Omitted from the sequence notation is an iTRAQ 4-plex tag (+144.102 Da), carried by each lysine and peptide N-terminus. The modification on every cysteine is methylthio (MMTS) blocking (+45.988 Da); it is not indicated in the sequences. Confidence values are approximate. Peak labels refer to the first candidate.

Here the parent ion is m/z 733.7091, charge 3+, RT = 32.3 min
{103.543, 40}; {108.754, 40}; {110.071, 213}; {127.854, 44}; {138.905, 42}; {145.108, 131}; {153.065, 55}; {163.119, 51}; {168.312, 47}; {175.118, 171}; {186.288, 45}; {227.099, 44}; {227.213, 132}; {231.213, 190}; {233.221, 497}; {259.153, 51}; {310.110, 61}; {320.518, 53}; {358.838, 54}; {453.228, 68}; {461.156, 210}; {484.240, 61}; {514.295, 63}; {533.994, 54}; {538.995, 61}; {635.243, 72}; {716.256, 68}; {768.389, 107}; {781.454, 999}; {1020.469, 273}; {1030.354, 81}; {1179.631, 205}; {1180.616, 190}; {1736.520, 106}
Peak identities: 175.118: y1 +R, 514.295: y4 +PLE, 781.454: y7 +PVA, 1179.631: y11, 484.240: b3 +MHA, 768.389: b6 +NLG, 453.228: b7^2 +H, 1020.469: b8 +D, 310.110: internal-GHD, 110.071: imm(H), 145.108: intact tag
Plausible peptides: {"MHANLGHDPSVDPVAPLER": "90%"}
Precursor error: +1.4 ppm
Matched intensity: 51%
Bond coverage: 7 of 18
Observed mass: 2198.105 Da
Order taken from the database: M1-A3, N4-G6, P9-D12, P13-A15, P16-E18

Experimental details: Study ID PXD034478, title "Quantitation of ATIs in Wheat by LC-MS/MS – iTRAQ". Organisms in this study: Triticum aestivum and Triticum turgidum subsp. durum. Digestion of the proteins employed trypsin. Instrument = Q Exactive HF.